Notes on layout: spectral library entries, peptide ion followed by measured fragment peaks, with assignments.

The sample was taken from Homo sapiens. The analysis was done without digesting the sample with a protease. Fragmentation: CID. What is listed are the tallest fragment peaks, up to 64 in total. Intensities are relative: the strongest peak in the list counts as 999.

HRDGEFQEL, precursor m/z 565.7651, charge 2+
151.133 160
178.247 113
208.108 66
239.149 63
243.134 88 y2-H2O
249.159 36
276.133 34
277.140 25 b2-NH3
294.167 69 b2
321.154 49
323.134 80
338.182 60
371.191 30 y3-H2O
371.666 31 b6++
380.179 47
385.220 76
396.205 41
403.230 282
405.177 25 internal-EFQ
409.195 27 b3
428.213 55
435.696 329 b7++
446.224 243
453.228 68
466.241 191
466.733 31
475.246 67
482.703 35
486.219 94
491.212 88 b8-H2O++
491.258 59
491.705 134 b8-NH3++
500.217 999 b8++
505.736 110
509.221 86
519.255 155
525.762 299
534.246 29
536.272 30 y4
538.744 33
542.764 87
547.060 25
547.257 110
547.758 140
548.158 27
548.244 72
548.284 36
548.750 82
549.936 37
550.018 26
595.280 122
600.193 38
607.912 25
647.316 48
648.301 54
666.302 30
684.310 268
727.336 50
742.325 115 b6
791.405 132
854.353 47
870.385 217 b7
905.442 111
993.461 39 y8
Chance of being right: 99%

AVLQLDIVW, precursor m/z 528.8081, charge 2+
151.088 157
154.421 11
178.246 170
178.256 24
188.070 246
201.123 24
205.097 309 y1
212.114 12
284.195 26 b3
288.536 12
301.140 14
304.165 170 y2
328.186 20 internal-DIV
351.250 14
352.149 13
394.219 57
397.277 17
400.614 13
412.255 63 b4
417.249 126 y3
426.763 13
473.507 18
479.040 52
493.301 19
497.340 13
498.905 14
508.312 59 b5-NH3
510.528 14
510.570 16
510.773 16
511.120 19
511.168 19
511.347 43
511.541 11
515.350 15
533.691 22
536.918 54
536.971 24
563.294 13
566.914 13
617.792 17
639.570 14
639.646 16
640.366 199 b6
645.358 69 y5
729.188 14
753.449 294 b7
773.417 20 y6
773.491 16
852.517 999 b8
926.542 101
Chance of being right: 99%

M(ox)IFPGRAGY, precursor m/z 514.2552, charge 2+
150.568 19
151.090 335
152.571 26
174.819 19
178.245 289
182.081 22 y1
183.709 23
216.122 30
218.407 25
233.131 185 a2
244.093 25
261.126 304 b2
274.984 26
321.121 27
334.727 42
350.706 25
406.749 136
406.966 28
408.194 608 b3
428.278 24
453.234 43
453.732 157
457.431 27
463.766 41
482.256 115 parent-CH4SO++
495.786 39
497.331 163
499.023 34
500.783 40
620.314 999 y6
620.368 48
718.367 27 b6
730.265 45
767.382 725 y7
Chance of being right: 99%

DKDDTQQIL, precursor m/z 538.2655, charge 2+
151.132 50
173.128 17
178.248 35
226.118 111 b2-H2O
244.129 121 b2
245.186 109 y2
281.050 49
283.047 45
299.061 69
301.058 65
355.234 43 y3-H2O
356.217 23 y3-NH3
357.213 35
373.244 85 y3
407.172 21 b7-H2O++
416.177 118 b7++
446.196 18
449.717 28
450.209 39
454.708 36
455.201 69
458.722 316
463.714 498 b8-H2O++
464.708 35
470.909 67
472.719 999 b8++
474.183 74 b4
479.745 18
481.224 24
483.293 22 y4-H2O
501.303 74 y4
505.106 270
506.753 27
506.800 51
511.743 31
515.265 46
520.139 22
520.256 132
520.749 98
521.137 233
557.220 29 b5-H2O
575.230 101 b5
588.224 44
602.355 41 y5
612.820 17
614.106 32
683.301 21
684.285 29
686.263 23 b6-NH3
687.849 18
701.310 196
703.289 207 b6
705.359 60
705.859 225
731.363 25
740.370 67
813.337 39 b7-H2O
816.335 71
831.348 565 b7
832.336 136
833.410 21
926.422 32 b8-H2O
927.408 39 b8-NH3
944.431 536 b8
Chance of being right: 99%

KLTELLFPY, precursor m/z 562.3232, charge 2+
151.088 205
165.055 13
175.086 15
178.244 142
178.254 60
182.081 75 y1
201.122 14
203.081 18
205.097 19
219.075 16
221.091 166
279.133 630 y2
334.175 168
346.149 14
382.196 104
393.175 20
395.312 27
423.221 15
426.202 400 y3
452.255 91
457.787 16
461.236 21
462.233 126
471.787 27 b8++
475.003 74
489.771 19
516.041 30
522.717 30
531.266 183
532.493 50
536.879 21
539.796 59
540.746 21
543.808 21
543.848 20
544.299 15
545.262 72
549.277 19
575.317 193
575.379 68
576.370 24
577.865 58
579.701 17
580.204 95
584.346 27
585.109 52
585.360 68 b5
591.621 20
600.822 23
603.112 17
652.372 17 y5
662.362 170
669.201 25
698.443 416 b6
743.270 305
790.419 261
830.302 21
845.419 26
845.511 999 b7
886.486 18
903.504 367
925.377 56
943.386 266
989.587 18
Chance of being right: 98%